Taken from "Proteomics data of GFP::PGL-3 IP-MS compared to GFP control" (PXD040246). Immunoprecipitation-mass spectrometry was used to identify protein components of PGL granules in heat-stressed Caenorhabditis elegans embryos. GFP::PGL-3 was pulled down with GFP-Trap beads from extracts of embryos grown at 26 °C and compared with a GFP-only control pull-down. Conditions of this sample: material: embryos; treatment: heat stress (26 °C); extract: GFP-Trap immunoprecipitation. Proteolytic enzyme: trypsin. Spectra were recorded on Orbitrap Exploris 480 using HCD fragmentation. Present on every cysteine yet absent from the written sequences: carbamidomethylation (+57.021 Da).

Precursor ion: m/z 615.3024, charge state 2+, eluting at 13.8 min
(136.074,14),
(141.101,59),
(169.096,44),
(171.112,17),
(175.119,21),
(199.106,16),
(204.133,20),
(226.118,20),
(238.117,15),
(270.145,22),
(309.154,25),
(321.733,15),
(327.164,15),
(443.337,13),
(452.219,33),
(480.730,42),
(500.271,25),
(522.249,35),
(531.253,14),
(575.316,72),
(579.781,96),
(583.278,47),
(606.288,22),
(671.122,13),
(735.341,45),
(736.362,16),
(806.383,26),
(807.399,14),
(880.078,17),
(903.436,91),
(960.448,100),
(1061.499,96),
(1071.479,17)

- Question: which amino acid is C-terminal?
  That is arginine (R).

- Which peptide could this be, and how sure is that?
  1. APTGPACPTTTR | 99%

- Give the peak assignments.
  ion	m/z
a2	141.101
b2	169.096
int(PT-CO)	171.112
y1	175.119
int(PT)	199.106
int(GPA)	226.118
b3	270.145
b4-H2O	309.154
b4	327.164
y8^2+	452.219
y9^2+	480.730
y10-H2O^2+	522.249
y10^2+	531.253
y5	575.316
y11^2+	579.781
precursor-H2O^2+	606.288
y6	735.341
y7	806.383
y8	903.436
y9	960.448
y10	1061.499

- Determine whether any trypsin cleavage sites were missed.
  No missed sites.

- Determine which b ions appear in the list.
  b2, b3 and b4.

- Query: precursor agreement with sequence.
  Referenced to the computed m/z of 615.3008, the error is +2.6 ppm.